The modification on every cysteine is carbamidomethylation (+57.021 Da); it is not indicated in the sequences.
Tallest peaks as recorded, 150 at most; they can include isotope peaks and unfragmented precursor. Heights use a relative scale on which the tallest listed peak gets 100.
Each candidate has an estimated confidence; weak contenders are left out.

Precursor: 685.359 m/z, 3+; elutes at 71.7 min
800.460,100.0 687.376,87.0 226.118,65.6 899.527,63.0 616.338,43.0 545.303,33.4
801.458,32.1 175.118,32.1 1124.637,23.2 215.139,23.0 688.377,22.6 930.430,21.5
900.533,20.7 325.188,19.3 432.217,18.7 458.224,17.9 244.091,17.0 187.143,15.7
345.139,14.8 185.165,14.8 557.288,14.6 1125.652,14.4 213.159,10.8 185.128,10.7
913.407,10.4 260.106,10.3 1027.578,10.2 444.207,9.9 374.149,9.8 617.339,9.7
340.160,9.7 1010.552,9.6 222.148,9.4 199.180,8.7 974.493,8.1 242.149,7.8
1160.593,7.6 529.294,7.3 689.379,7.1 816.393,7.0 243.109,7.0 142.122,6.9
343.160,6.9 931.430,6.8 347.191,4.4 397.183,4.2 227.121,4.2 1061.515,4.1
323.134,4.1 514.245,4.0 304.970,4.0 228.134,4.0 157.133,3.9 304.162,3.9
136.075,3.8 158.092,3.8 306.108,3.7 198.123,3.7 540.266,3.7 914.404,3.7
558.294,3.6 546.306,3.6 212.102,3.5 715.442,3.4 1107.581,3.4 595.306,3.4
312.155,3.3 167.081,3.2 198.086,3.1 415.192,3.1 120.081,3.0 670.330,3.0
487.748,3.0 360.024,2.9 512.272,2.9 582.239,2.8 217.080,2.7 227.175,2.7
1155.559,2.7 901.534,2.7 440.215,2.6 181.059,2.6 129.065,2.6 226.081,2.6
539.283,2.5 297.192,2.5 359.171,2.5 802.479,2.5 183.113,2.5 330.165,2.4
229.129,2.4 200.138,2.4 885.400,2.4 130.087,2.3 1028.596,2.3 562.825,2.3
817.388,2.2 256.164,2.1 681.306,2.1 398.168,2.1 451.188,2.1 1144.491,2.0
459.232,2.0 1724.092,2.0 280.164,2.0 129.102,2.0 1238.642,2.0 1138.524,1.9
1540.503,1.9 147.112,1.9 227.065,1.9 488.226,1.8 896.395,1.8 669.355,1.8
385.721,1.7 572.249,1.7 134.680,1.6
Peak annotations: 175.118 -> y1 +R; 304.162 -> y2 +E; 432.217 -> y3 +Q; 545.303 -> y4 +L; 616.338 -> y5 +A; 687.376 -> y6 +A; 800.460 -> y7 +L; 899.527 -> y8 +V; 1027.578 -> y9 +Q; 1124.637 -> y10 +P; 562.825 -> y10^2+; 215.139 -> b2 +LT; 330.165 -> b3 +D; 458.224 -> b4 +Q; 557.288 -> b5 +V; 816.393 -> b7 +MQ; 930.430 -> b8 +N; 158.092 -> y1-NH3; 415.192 -> y3-NH3; 1010.552 -> y9-NH3; 312.155 -> b3-H2O; 440.215 -> b4-H2O; 539.283 -> b5-H2O; 540.266 -> b5-NH3; 913.407 -> b8-NH3; 1138.524 -> b10-NH3; 187.143 -> a2; 529.294 -> a5; 157.133 -> internal LA-CO; 185.128 -> internal LA; 185.165 -> internal VL-CO; 198.123 -> internal PQ-CO; 200.138 -> internal QV-CO; 212.102 -> internal NP; 213.159 -> internal VL; 217.080 -> internal TD; 226.118 -> internal PQ; 228.134 -> internal QV; 242.149 -> internal LQ; 243.109 -> internal QN; 244.091 -> internal DQ; 256.164 -> internal LAA; 260.106 -> internal MQ; 325.188 -> internal PQV; 340.160 -> internal QNP; 343.160 -> internal DQV; 345.139 -> internal TDQ; 359.171 -> internal QVM; 374.149 -> internal MQN; 444.207 -> internal TDQV; 227.121 -> internal PQ isotope; 546.306 -> y4 isotope; 558.294 -> b5 isotope; 617.339 -> y5 isotope; 688.377 -> y6 isotope; 689.379 -> y6 2nd isotope; 801.458 -> y7 isotope; 900.533 -> y8 isotope; 901.534 -> y8 2nd isotope; 914.404 -> b8-NH3 isotope; 931.430 -> b8 isotope
Suggested sequence: LTDQVMQNPQVLAALQER
P(correct): 99%
Calculated mass: 2053.0626 Da
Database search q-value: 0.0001
Organism: Mus musculus
Precursor neutral mass: 2053.055 Da
Order taken from the database: L1-T2, M6-Q7

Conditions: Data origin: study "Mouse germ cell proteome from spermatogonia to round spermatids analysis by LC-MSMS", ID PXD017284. Sample species: Mus musculus. Sample details: material: male germ cells; fraction: fraction 3. Proteins were proteolysed with trypsin. Which instrument and fragmentation? Q Exactive HF and HCD.